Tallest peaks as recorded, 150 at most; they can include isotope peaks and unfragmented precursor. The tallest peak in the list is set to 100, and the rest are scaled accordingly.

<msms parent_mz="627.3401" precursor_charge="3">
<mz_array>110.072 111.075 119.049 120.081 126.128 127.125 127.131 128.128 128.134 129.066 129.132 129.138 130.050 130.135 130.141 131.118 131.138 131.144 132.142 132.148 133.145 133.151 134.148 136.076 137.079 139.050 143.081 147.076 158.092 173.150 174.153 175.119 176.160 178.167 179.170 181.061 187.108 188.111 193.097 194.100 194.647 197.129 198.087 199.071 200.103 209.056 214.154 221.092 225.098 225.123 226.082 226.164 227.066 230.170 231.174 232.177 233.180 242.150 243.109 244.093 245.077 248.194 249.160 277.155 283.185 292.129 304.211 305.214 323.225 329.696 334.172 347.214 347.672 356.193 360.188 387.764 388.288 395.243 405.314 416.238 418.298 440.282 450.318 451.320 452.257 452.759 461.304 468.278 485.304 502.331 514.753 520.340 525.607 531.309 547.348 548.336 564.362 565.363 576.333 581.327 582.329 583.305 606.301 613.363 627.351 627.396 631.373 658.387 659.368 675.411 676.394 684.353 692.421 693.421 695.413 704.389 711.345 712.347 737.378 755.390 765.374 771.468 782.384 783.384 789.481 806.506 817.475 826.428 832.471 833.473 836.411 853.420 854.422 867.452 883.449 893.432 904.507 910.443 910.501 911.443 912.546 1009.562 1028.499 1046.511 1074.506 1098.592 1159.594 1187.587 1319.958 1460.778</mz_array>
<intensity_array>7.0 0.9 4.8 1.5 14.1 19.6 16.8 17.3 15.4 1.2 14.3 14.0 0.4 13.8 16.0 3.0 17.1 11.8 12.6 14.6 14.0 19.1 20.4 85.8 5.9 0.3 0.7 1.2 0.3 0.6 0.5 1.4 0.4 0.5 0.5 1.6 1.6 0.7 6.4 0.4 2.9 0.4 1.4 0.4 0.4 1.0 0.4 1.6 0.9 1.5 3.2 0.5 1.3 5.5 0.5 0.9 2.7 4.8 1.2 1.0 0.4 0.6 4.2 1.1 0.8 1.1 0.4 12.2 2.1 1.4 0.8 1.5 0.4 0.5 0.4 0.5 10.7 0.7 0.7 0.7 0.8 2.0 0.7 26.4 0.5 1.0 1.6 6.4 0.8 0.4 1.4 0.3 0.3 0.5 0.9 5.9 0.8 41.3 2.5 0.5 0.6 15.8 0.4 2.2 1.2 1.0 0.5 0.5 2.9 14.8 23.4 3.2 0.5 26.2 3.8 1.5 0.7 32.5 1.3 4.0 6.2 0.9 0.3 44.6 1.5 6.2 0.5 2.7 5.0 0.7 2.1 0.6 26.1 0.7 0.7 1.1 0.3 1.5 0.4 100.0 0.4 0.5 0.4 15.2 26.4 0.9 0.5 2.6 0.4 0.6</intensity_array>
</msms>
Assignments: 451.320: y1 +K[+304.2071]; 226.164: y1²⁺; 565.363: y2 +N; 283.185: y2²⁺; 693.421: y3 +Q; 347.214: y3²⁺; 806.506: y4 +I; 468.278: b1 +[+304.2071]-Y; 583.305: b2 +D; 712.347: b3 +E; 783.384: b4 +A; 854.422: b5 +A; 911.443: b6 +G; 1074.506: b7 +Y; 1187.587: b8 +I; 548.336: y2-NH3; 675.411: y3-H2O; 676.394: y3-NH3; 789.481: y4-NH3; 395.243: y4-NH3²⁺; 1009.562: y6-NH3; 765.374: b4-H2O; 836.411: b5-H2O; 893.432: b6-H2O; 440.282: a1; 684.353: a3; 755.390: a4; 826.428: a5; 883.449: a6; 1046.511: a7; 1159.594: a8; 129.066: internal AG; 143.081: internal AA; 193.097: internal GY-CO; 200.103: internal AAG; 214.154: internal IQ-CO; 221.092: internal GY; 227.066: internal DE-H2O; 242.150: internal IQ; 243.109: internal QN; 245.077: internal DE; 249.160: internal YI-CO; 277.155: internal YI; 292.129: internal AGY; 356.193: internal IQN; 136.076: Y immonium; 305.214: tag ion; 126.128: reporter ion; 127.125: reporter ion; 127.131: reporter ion; 128.128: reporter ion; 128.134: reporter ion; 129.132: reporter ion; 129.138: reporter ion; 130.135: reporter ion; 130.141: reporter ion; 131.138: reporter ion; 131.144: reporter ion; 132.142: reporter ion; 132.148: reporter ion; 133.145: reporter ion; 133.151: reporter ion; 134.148: reporter ion; 137.079: Y immonium isotope; 194.100: internal GY-CO isotope
Best candidate: [+304.2071]-YDEAAGYIQNK[+304.2071] 99%
PTMs: a TMTpro tag on the N-terminus and a TMTpro tag on K11; Precursor error: +0.6 ppm; Backbone bonds with an ion: 10 of 10; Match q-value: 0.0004; Protein: Guanine nucleotide-binding protein G(i) subunit alpha-2 (LOC103061739, A0A9F2PN49); Species: Python bivittatus; Observed mass: 1878.998 Da; Order not shown by the fragments: none

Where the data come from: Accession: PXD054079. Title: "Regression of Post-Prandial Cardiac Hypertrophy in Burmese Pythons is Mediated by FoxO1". The specimen is from Python bivittatus. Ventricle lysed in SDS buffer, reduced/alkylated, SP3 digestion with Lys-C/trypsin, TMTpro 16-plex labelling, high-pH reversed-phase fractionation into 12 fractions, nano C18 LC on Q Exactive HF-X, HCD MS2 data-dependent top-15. Peptides were generated by digestion with trypsin. Spectra from Q Exactive HF-X. Note that fragments of known charge are reported as if singly charged.